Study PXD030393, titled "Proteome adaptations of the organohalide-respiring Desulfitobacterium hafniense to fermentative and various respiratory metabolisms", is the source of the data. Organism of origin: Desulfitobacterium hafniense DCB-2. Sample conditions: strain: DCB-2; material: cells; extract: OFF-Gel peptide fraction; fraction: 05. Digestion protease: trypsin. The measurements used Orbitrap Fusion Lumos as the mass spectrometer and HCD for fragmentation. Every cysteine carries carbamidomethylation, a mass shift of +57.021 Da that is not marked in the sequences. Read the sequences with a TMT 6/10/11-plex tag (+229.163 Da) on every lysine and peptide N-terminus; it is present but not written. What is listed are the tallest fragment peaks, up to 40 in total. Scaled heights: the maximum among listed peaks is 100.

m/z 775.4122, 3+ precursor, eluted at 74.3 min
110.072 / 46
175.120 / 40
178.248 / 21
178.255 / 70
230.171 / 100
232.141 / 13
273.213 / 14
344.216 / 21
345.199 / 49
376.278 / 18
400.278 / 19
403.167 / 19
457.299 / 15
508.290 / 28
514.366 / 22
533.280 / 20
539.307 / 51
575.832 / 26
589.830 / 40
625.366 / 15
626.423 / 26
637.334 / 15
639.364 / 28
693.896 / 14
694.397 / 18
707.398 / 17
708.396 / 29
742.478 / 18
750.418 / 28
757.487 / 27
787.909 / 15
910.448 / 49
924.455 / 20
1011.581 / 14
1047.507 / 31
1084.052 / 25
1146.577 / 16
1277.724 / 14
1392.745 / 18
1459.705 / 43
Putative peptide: DYKPSEVHCIEYIGR
Confidence: near certain, 99%
Modifications: only the fixed ones
Theoretical neutral mass: 2323.2036 Da
Precursor mass error: +4.8 ppm
Share of listed intensity explained: 52%
Labelled peaks:
y1: 175.120
y2: 232.141
y4: 508.290
y5: 637.334
y6: 750.418
y7: 910.448
y8: 1047.507
y9: 1146.577
y12: 1459.705
b1: 345.199
b6 2+: 589.830
b7: 1277.724
b7 2+: 639.364
b9 2+: 787.909
int CIE: 403.167
H immonium: 110.072
whole tag: 230.171